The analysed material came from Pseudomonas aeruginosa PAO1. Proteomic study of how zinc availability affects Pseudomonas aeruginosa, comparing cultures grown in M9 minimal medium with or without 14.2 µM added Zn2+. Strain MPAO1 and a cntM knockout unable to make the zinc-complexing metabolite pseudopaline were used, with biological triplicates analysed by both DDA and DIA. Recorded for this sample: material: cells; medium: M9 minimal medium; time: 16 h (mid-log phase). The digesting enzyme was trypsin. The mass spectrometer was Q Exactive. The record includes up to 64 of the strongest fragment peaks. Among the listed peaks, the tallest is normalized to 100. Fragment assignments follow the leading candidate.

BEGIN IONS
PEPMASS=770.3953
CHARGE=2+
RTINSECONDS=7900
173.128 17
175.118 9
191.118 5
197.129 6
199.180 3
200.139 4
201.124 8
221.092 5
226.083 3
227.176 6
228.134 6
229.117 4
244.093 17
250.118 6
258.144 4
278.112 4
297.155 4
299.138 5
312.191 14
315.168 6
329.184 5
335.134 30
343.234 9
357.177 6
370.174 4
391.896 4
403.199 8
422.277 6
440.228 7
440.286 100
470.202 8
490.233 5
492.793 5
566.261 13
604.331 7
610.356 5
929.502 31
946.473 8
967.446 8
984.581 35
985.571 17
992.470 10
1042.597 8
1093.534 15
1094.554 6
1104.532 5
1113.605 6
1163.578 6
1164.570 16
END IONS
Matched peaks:
  343.234 y3
  440.286 y4
  929.502 y9
  1042.597 y10
  221.092 b2
  335.134 b3
  422.277 y4-H2O
  226.083 internal GGE-H2O
  228.134 internal IGG
  244.093 internal GGE
  357.177 internal IGGE
Potential peptides:
1) YGNYIGGEFVPPVK | 0.90
Molecular formula: C74H106N16O20
Mass error: -0.6 ppm
Matched intensity: 42%
Backbone bonds with an ion: 6 of 13
Neutral mass: 1538.776 Da